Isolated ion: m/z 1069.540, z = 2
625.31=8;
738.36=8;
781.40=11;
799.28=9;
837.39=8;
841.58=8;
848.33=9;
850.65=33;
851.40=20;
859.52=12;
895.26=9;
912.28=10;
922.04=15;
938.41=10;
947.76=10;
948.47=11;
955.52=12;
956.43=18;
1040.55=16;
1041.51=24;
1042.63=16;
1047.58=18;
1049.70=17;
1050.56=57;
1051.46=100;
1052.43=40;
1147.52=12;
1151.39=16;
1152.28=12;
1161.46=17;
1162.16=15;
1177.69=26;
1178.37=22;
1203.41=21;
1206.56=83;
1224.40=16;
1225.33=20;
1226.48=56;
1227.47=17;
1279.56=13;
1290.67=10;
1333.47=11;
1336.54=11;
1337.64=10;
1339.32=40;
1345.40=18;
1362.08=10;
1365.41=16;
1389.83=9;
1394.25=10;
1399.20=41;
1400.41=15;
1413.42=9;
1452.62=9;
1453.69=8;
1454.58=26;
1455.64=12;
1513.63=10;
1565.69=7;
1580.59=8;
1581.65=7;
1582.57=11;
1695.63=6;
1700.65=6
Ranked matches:
- IEAELQDIC[+57.0215]NDVLELLDK[+8.0142] | 0.99
PTMs: carbamidomethylation on C9 and a heavy SILAC label on K18 | Calculated monoisotopic mass: 2137.0704 Da | Explained intensity: 23% | Bonds covered: 9 of 17 | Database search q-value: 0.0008 | Source protein: 14-3-3 protein beta/alpha (YWHAB, P31946) | Protein positions: 88-105 | Organism: Homo sapiens | Precursor neutral mass: 2137.065 Da
Identified fragments: 625.31 = y5, 738.36 = y6, 781.40 = b7-H2O, 799.28 = b7, 837.39 = y7, 848.33 = y14++, 895.26 = b8-NH3, 912.28 = b8, 948.47 = y16++, 1226.48 = y10, 1227.47 = y10 13C, 1339.32 = y11, 1454.58 = y12, 1455.64 = y12 13C, 1513.63 = b13, 1565.69 = y13-NH3, 1582.57 = y13, 1695.63 = y14

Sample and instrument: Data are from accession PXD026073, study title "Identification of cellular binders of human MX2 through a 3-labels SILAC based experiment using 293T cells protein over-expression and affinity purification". The sample is from Homo sapiens. Sample details: strain: 293T; material: cell lysate; extract: streptavidin affinity purification. For digestion, trypsin was used. Acquired on LTQ Orbitrap Velos. Fragment tolerance: 0.5 m/z.